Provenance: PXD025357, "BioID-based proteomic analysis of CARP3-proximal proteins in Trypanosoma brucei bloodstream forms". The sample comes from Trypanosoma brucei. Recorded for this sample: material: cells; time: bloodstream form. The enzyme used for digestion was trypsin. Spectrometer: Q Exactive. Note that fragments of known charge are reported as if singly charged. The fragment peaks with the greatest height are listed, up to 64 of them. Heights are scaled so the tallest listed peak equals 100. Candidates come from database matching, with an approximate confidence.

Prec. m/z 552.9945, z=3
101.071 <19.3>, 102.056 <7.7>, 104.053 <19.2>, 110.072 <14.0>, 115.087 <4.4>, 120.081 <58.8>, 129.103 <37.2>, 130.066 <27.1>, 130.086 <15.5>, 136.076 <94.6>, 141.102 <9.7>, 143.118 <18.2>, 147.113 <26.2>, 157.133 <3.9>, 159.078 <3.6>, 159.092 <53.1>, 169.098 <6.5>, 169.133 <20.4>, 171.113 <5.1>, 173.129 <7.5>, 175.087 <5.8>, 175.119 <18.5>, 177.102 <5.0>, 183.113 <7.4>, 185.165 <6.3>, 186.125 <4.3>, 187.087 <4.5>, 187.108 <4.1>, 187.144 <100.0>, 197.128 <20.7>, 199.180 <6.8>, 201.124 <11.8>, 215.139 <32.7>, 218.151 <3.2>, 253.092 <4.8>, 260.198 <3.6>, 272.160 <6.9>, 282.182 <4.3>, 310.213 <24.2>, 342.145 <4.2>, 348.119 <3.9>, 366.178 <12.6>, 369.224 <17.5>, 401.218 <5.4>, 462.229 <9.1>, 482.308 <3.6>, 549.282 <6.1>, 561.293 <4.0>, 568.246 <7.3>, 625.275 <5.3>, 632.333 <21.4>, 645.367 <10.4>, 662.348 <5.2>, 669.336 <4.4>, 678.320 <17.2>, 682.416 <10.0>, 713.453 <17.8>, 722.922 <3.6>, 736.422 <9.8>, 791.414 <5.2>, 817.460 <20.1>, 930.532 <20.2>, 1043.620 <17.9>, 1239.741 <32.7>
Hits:
#1 KAIQALGPAAVTEFLK	high, 90%
Modifications: none | Precursor error: +0.4 ppm | Matched intensity: 20% | Bonds covered: 4 of 15 | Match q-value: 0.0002 | Organism: Trypanosoma brucei | Observed mass: 1655.962 Da | Stretches of unproven order: K1-G7, P8-A10, V11-F14
Fragment ions: Imm-F 120.081, y1-H2O 129.103, y1 147.113, Imm-Q 101.071, y1-NH3 130.086, b7 682.416, y6 736.422, Imm-E 102.056, b2-NH3 183.113, y2 260.198